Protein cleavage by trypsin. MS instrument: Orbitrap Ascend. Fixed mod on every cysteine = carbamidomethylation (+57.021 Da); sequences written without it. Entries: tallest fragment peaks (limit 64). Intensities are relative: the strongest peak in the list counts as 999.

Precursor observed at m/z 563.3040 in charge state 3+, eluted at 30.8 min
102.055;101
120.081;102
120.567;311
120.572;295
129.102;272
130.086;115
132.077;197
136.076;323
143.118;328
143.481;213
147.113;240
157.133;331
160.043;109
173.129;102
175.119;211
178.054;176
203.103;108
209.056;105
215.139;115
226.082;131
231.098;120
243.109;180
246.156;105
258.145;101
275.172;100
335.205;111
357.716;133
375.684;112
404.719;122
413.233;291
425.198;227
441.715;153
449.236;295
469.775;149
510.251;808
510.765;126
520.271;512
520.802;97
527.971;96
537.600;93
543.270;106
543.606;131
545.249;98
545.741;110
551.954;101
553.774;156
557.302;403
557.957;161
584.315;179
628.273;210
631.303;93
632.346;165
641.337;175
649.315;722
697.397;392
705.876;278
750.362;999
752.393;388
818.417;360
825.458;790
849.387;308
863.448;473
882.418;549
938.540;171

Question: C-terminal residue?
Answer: That is lysine (K).

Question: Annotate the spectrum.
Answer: 102.055 -> immonium E, 129.102 -> y(1)-H2O, 130.086 -> y(1)-NH3, 147.113 -> y(1), 157.133 -> a(2), 203.103 -> internal-TE-CO, 215.139 -> internal-LT, 231.098 -> internal-TE, 258.145 -> y(2)-NH3, 275.172 -> y(2), 375.684 -> y(7)++, 404.719 -> b(7)-NH3++, 413.233 -> b(7)++, 449.236 -> y(4), 469.775 -> b(8)++, 520.271 -> y(5), 557.302 -> precursor-H2O+++, 584.315 -> b(5), 631.303 -> y(6)-H2O, 649.315 -> y(6), 697.397 -> b(6), 750.362 -> y(7), 752.393 -> y(13)++, 825.458 -> b(7), 863.448 -> y(8), 938.540 -> b(8)

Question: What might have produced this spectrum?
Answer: ALNRELQLTEASSQK (99%)

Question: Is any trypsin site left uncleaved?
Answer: It contains 1, located after R4.

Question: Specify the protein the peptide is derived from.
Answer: Mitotic chromosome and X-chromosome-associated protein mix-1 (mix-1, Q09591), residues 712 to 726.

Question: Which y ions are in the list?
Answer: y1, y2, y4, y5, y6, y7, y8 and y13.

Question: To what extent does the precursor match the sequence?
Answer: Since the calculated m/z is 563.3040, the error works out to +0.1 ppm.